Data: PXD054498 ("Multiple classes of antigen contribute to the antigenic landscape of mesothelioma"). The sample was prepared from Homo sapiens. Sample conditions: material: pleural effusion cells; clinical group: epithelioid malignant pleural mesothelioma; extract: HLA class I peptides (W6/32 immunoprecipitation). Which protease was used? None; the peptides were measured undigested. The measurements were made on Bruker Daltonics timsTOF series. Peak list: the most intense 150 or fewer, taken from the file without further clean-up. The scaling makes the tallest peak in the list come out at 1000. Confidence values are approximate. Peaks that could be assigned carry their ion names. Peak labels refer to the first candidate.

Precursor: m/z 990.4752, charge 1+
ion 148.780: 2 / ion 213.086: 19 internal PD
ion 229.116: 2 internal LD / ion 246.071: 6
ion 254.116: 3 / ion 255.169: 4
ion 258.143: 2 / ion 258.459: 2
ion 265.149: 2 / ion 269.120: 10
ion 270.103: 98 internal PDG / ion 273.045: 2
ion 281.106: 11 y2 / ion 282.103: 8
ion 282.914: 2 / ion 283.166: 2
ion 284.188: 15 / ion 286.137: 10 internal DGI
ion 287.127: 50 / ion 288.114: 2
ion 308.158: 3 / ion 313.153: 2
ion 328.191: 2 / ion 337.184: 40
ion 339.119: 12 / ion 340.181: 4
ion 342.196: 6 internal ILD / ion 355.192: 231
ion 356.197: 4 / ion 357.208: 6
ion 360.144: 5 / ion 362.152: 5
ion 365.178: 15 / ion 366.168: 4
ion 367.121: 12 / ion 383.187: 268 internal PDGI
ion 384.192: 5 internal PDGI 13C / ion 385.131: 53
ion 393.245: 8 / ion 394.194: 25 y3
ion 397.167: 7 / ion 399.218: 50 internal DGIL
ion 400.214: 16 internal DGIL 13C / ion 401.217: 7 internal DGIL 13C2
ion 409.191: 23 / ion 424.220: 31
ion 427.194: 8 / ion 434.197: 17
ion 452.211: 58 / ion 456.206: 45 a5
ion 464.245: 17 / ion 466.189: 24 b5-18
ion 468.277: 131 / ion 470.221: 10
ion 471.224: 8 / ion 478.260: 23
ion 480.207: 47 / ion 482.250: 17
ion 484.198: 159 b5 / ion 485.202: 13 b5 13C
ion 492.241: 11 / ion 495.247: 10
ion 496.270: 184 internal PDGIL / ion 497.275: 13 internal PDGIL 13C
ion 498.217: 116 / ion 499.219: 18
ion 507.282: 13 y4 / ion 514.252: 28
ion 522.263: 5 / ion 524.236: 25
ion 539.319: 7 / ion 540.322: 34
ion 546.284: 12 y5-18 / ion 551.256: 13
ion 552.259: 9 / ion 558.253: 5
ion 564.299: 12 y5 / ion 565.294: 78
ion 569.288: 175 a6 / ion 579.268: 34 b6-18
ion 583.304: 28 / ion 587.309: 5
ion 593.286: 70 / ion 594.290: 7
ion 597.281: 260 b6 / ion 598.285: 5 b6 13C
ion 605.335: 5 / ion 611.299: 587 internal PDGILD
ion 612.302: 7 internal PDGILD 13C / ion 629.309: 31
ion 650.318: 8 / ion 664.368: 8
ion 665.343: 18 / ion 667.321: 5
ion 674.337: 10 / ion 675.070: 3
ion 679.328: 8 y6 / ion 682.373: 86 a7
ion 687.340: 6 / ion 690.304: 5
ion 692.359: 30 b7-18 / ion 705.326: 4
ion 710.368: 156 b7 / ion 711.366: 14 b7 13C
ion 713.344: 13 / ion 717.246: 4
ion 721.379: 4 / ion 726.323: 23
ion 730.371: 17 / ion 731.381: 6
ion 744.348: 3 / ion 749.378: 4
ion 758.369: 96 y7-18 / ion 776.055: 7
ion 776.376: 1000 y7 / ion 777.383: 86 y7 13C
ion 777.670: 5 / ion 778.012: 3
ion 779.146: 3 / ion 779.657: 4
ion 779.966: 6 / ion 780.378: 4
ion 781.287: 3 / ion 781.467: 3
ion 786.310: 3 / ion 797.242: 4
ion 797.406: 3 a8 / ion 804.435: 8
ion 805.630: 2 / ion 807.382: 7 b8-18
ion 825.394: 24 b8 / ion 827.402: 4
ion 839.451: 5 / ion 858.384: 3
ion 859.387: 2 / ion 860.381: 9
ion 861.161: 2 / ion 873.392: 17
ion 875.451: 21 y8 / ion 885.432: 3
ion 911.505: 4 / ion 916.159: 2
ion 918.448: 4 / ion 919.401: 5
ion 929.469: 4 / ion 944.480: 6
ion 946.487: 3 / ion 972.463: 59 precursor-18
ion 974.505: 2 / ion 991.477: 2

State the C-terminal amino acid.
Residue: phenylalanine (F).

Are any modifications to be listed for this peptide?
No modification to report.

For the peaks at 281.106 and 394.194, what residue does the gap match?
The match is leucine or isoleucine (L/I): gap 113.088, residue mass 113.084.

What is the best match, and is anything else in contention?
1) DVPDGILDF - 0.99

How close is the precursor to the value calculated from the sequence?
The error is -2.7 ppm, given a calculated m/z of 990.4779.

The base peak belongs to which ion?
m/z 776.376 is labelled y7, which refers to the last 7 residues (PDGILDF), charge 1+.

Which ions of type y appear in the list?
y2, y3, y4, y5, y6, y7 and y8.